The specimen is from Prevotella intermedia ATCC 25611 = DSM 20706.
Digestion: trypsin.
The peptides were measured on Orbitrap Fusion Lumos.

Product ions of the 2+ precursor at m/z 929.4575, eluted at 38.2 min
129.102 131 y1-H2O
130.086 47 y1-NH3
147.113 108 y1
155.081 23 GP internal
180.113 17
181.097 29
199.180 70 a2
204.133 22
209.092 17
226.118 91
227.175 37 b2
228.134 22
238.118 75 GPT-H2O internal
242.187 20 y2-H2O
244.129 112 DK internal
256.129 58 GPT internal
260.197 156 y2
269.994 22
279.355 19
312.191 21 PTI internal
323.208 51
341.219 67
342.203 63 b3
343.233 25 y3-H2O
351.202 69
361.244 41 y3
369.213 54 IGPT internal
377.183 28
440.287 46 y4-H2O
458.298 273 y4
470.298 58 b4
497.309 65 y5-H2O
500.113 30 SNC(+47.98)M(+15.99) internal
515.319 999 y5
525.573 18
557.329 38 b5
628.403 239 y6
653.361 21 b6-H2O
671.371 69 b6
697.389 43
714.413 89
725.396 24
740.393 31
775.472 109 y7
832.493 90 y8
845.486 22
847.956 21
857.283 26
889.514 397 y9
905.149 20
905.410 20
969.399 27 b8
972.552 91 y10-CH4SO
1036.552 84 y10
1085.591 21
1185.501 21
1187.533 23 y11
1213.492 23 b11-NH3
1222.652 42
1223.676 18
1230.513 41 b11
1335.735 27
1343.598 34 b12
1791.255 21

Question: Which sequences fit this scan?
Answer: LLDKSNC(+47.98)M(+15.99)GGFIGPTIK
Match confidence: 90%

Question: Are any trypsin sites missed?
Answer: The peptide has 1, after K4.

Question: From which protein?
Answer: Uncharacterized protein (CTM62_04450, A0A2D3M3Q3), residues 44 to 60.